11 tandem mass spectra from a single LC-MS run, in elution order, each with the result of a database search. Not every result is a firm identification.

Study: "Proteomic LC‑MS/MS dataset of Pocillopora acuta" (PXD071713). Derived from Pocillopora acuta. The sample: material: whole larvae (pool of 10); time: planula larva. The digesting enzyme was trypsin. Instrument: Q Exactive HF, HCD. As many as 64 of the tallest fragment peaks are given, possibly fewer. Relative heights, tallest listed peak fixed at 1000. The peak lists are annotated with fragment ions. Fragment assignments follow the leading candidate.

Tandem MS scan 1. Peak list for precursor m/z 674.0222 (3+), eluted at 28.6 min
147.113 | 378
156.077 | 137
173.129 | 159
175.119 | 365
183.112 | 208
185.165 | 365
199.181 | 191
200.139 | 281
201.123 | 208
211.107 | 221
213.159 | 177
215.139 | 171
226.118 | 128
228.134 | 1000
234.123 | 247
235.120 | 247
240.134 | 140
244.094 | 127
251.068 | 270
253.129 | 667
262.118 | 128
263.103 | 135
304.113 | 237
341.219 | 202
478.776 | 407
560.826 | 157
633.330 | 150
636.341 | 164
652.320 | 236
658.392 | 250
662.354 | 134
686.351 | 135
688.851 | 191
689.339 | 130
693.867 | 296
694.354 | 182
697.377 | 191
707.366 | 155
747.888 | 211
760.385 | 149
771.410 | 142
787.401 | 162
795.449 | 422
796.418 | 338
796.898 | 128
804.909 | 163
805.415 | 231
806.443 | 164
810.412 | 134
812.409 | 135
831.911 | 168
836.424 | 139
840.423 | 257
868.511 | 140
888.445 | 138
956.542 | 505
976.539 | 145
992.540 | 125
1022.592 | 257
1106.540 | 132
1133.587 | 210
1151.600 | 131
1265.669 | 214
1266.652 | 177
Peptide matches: no reliable match

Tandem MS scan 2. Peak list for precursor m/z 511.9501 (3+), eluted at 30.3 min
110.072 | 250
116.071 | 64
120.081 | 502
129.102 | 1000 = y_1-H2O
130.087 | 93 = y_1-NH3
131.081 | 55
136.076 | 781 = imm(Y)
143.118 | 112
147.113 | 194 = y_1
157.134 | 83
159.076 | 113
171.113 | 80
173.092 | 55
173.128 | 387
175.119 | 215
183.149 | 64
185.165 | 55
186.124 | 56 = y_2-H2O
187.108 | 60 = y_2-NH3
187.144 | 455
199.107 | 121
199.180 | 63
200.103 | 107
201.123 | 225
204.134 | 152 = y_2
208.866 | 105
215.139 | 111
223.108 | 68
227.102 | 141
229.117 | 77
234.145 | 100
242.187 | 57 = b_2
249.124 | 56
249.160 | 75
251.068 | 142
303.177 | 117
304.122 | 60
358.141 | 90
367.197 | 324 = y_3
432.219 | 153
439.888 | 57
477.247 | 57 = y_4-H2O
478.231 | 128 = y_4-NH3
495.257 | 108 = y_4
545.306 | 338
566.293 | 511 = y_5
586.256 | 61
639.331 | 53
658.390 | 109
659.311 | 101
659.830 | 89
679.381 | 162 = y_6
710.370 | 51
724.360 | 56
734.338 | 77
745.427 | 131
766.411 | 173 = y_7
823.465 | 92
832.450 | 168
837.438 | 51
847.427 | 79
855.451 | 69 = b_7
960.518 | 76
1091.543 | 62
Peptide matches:
- IKLYSYSLAQYGK (prob. 99%)
Theoretical neutral mass: 1532.8239 Da
Bond coverage: 8 of 12
Residues whose order the peaks leave open: I1-K2, L3-Y6

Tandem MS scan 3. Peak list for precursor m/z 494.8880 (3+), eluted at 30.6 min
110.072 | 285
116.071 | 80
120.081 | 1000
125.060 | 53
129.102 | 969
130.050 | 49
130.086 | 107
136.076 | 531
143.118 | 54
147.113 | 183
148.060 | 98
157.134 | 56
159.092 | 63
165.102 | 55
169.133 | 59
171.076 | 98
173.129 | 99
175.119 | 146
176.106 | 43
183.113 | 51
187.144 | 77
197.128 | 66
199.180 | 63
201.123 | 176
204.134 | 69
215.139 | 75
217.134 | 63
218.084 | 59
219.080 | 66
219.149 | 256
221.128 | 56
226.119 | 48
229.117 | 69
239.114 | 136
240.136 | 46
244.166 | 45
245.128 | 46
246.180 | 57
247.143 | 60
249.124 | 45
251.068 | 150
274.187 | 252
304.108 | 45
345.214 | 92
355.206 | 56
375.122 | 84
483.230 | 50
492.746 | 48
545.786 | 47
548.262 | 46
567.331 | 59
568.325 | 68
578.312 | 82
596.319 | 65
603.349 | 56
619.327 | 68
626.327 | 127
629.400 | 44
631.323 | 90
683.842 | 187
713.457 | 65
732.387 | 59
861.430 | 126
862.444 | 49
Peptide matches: none found

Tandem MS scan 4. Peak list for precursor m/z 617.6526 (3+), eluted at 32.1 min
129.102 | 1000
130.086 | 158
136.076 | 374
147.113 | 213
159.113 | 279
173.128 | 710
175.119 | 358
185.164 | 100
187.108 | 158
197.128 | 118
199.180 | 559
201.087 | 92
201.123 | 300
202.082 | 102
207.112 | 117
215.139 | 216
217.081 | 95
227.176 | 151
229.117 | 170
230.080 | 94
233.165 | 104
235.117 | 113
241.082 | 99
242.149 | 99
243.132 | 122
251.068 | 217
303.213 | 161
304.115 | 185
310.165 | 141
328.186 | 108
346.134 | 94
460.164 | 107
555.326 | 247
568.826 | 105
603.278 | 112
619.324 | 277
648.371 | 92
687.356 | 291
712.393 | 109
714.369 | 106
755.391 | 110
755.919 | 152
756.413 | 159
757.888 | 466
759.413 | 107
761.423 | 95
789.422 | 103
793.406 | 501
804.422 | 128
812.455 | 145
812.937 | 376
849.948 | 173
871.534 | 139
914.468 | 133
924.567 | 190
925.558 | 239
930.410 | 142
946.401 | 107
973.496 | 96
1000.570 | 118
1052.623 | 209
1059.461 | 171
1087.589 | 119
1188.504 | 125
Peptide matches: not identified

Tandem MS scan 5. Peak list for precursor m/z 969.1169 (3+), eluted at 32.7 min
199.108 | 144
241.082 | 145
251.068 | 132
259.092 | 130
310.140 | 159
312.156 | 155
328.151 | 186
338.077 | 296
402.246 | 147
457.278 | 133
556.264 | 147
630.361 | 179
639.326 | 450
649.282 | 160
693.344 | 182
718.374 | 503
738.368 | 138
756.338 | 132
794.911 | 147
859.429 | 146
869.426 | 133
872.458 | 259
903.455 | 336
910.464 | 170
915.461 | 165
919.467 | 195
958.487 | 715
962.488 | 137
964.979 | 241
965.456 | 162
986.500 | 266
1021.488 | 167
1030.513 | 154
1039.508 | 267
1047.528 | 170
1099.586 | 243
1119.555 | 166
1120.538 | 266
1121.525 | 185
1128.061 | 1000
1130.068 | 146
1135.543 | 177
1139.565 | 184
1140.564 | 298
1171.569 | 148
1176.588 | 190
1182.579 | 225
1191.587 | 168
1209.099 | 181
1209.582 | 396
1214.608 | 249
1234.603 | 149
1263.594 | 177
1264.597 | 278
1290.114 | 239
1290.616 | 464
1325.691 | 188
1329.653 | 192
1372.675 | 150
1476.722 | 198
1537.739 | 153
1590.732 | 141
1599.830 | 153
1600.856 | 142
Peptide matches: no confident match

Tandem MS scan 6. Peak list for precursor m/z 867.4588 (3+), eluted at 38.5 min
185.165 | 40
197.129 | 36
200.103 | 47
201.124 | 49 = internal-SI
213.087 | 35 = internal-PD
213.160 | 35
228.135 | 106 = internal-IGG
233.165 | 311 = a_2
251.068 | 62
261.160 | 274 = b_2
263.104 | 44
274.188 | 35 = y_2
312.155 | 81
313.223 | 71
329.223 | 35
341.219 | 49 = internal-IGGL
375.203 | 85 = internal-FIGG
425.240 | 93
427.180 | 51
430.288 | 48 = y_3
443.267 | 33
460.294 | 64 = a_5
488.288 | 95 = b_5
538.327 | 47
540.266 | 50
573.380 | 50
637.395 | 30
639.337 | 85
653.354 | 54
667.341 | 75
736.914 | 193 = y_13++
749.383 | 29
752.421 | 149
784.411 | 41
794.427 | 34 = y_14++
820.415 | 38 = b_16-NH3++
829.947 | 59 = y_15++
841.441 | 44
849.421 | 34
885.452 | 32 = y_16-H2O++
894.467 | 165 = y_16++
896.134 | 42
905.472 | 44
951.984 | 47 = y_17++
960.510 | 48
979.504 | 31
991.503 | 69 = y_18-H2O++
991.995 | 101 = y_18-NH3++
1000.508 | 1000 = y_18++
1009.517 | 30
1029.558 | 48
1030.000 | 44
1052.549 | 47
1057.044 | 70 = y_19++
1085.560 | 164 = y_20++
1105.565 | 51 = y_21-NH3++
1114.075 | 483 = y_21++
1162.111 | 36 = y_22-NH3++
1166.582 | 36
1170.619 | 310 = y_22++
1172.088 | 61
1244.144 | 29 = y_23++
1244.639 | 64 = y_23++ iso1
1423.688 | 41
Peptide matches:
- IFIGGLPDEADAESIKQSLADRVR (prob. 99%)
Theoretical neutral mass: 2599.3606 Da
Bond coverage: 13 of 23
Residues whose order the peaks leave open: A12-D21, V23-R24

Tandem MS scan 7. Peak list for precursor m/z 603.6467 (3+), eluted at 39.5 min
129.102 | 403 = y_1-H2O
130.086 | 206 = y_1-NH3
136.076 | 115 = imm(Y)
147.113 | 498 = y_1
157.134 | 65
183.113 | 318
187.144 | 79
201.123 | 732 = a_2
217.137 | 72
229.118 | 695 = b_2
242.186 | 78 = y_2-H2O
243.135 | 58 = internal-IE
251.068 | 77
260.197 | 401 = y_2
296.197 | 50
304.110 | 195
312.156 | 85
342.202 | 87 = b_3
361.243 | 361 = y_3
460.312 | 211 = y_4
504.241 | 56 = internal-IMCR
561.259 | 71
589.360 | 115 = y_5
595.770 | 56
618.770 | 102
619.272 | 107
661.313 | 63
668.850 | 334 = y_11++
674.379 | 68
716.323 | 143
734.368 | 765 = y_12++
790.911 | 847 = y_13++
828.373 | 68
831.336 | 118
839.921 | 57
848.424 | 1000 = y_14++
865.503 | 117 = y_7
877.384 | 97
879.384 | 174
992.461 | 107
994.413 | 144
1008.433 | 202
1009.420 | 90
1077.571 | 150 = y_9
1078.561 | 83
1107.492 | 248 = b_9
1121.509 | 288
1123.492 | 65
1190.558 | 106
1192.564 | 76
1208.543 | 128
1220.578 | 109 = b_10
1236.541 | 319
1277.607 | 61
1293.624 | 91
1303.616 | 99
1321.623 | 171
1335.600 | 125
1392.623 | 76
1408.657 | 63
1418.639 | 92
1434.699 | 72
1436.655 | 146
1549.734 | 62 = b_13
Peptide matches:
- IDIMCRPDYIEVTLK (prob. 90%)

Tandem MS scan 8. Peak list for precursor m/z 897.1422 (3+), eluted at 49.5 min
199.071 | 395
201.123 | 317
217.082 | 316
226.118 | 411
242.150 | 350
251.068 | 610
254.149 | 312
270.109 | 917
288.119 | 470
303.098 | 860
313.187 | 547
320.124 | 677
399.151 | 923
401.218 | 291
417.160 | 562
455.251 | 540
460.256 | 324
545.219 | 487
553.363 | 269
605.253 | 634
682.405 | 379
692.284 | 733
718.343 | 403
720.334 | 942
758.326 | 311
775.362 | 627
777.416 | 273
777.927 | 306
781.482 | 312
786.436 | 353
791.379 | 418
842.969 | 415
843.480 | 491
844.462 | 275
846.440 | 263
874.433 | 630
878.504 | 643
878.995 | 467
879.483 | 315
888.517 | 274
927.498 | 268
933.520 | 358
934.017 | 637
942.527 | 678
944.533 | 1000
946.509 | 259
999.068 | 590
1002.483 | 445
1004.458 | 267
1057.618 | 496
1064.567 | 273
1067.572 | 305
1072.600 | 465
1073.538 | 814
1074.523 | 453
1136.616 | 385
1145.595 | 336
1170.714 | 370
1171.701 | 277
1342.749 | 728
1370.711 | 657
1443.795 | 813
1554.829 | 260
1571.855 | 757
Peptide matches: unassigned

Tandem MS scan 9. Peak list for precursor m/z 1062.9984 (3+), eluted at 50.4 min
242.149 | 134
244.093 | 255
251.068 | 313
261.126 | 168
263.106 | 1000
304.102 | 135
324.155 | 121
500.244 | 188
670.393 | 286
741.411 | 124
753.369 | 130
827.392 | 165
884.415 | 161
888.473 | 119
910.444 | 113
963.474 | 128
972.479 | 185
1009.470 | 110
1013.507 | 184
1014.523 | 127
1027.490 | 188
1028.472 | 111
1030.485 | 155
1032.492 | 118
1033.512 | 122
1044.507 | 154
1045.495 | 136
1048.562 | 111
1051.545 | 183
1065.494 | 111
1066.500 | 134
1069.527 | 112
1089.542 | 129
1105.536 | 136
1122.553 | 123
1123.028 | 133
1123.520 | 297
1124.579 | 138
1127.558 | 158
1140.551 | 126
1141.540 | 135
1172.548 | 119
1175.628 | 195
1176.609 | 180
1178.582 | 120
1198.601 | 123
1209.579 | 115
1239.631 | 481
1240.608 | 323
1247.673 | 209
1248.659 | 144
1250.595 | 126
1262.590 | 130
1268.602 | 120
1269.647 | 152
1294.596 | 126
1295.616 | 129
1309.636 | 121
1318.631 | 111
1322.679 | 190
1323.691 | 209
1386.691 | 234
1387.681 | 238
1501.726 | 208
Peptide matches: no confident match

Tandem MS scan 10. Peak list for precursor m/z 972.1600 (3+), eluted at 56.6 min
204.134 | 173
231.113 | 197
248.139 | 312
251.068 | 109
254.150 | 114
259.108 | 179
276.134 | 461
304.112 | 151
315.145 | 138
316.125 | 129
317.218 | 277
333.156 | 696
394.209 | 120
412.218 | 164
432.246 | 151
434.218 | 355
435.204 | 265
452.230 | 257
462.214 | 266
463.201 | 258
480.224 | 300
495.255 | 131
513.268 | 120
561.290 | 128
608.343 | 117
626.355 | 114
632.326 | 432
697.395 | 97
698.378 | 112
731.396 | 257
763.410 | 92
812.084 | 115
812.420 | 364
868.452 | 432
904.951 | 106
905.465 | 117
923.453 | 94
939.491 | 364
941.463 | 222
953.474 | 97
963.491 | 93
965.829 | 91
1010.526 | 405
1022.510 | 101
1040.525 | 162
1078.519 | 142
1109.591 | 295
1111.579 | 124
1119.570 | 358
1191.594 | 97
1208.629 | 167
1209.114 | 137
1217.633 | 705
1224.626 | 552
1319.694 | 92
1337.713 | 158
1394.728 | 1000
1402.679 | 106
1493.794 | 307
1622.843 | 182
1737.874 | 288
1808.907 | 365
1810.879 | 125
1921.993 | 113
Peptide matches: no reliable match
Seems to contain ions of: QFGFPVGSATLADEVGIDVAAHVAEDLGK, 3+, precursor 971.82. Ions: y_2 204.13, b_2 276.13, y_3 317.22, b_3 333.16, y_4 432.25, b_4 480.22, y_5 561.29, y_6 632.33, y_7 731.40, y_8 868.45, y_9 939.49, y_10 1010.53, y_11 1109.59, y_12 1224.63, y_13 1337.71, y_14 1394.73, y_15 1493.79, y_16 1622.84, y_17 1737.87, y_18 1808.91, y_19 1921.99

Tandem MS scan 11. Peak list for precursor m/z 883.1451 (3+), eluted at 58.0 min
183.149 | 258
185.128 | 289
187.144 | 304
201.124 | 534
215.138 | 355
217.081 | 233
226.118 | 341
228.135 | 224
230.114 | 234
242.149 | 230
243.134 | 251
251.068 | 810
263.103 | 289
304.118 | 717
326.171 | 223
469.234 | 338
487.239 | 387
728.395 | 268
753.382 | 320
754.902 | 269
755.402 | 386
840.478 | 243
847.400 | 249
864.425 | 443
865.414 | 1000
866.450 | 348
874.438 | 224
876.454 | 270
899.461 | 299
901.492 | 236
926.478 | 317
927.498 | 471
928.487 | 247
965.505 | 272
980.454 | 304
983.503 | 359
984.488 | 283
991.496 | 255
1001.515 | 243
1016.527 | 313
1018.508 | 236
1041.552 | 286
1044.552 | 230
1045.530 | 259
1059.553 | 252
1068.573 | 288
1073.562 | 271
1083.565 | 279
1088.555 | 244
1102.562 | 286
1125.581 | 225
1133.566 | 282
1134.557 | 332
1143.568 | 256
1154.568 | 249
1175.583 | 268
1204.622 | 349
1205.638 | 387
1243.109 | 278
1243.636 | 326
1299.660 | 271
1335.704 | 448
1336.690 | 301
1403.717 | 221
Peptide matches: unassigned